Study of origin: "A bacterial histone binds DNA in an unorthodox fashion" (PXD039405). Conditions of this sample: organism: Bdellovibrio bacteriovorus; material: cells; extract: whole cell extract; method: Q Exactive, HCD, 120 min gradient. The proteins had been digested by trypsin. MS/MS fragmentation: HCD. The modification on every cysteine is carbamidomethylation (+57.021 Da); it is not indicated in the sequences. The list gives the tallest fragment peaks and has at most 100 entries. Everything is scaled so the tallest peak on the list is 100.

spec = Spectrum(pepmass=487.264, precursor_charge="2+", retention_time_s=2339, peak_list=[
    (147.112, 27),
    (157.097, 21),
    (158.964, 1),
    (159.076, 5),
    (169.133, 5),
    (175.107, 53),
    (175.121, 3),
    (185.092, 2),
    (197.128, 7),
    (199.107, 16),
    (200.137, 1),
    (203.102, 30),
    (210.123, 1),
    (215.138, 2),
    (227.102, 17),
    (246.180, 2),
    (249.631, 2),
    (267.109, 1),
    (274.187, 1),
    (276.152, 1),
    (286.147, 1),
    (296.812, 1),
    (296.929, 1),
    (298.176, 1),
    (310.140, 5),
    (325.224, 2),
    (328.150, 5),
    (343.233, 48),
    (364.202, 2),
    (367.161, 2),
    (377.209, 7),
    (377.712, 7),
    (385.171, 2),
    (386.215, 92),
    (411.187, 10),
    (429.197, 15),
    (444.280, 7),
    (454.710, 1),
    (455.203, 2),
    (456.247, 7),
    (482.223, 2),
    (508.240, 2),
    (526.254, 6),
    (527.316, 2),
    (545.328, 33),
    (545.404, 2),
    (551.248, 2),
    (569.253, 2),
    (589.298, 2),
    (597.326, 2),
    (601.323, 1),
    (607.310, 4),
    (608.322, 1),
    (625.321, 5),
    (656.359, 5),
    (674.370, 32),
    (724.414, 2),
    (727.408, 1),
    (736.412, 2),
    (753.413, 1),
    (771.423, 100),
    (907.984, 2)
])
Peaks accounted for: 147.112 = y1, 246.180 = y2, 343.233 = y3, 444.280 = y4, 545.328 = y5, 674.370 = y6, 771.423 = y7, 386.215 = y7++, 203.102 = b2, 429.197 = b4, 325.224 = y3-H2O, 527.316 = y5-H2O, 656.359 = y6-H2O, 753.413 = y7-H2O, 377.209 = y7-H2O++, 185.092 = b2-H2O, 411.187 = b4-H2O, 175.107 = a2, 169.133 = internal PV-CO, 197.128 = internal PV, 199.107 = internal TP, 227.102 = internal PE, 298.176 = internal TPV, 310.140 = internal TPE-H2O, 328.150 = internal TPE, 625.321 = internal PETTPV
ID: TTPETTPVK (0.99)
Calculated monoisotopic mass: 972.5128 Da
Share of listed intensity explained: 84%
Backbone bonds with an ion: 7 of 8
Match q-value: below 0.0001
Protein match: TIGR03545 family protein (B9G79_04545, A0A1Z3N5Z5)
Protein positions: 2-10
Organism: Bdellovibrio bacteriovorus
Precursor neutral mass: 972.513 Da
Order not shown by the fragments: none